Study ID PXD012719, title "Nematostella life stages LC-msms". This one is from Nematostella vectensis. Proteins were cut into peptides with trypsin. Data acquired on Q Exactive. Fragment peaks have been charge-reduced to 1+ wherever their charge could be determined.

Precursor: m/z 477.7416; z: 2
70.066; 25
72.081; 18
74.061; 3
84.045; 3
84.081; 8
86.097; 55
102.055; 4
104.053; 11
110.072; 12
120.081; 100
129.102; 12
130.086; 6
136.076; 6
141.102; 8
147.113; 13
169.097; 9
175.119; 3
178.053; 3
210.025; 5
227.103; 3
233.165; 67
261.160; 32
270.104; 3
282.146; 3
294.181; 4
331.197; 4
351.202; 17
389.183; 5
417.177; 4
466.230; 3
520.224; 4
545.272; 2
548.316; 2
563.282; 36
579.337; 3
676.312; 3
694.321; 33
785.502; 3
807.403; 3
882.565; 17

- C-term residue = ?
  Lysine (K).

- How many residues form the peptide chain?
  Residues: 8.

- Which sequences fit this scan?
  FLMPDGFK (confidence 99%)

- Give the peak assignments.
  70.07 is Imm-P | 84.08 is Imm-K-NH3 | 86.10 is Imm-L/I | 104.05 is Imm-M | 120.08 is Imm-F | 129.10 is y1-H2O | 130.09 is y1-NH3 | 147.11 is y1 | 233.17 is a2 | 261.16 is b2 | 282.15 is y5(2+) | 294.18 is y2 | 351.20 is y3 | 417.18 is internal PDGF | 466.23 is y4 | 545.27 is y5-H2O | 563.28 is y5 | 676.31 is y6-H2O | 694.32 is y6 | 807.40 is y7

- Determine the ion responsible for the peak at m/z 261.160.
  That peak, m/z 261.160, is b2: the first 2 residues (FL), charge 1+.

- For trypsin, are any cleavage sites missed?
  Count: 0.

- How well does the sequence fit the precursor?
  +0.6 ppm, based on a calculated m/z of 477.7413.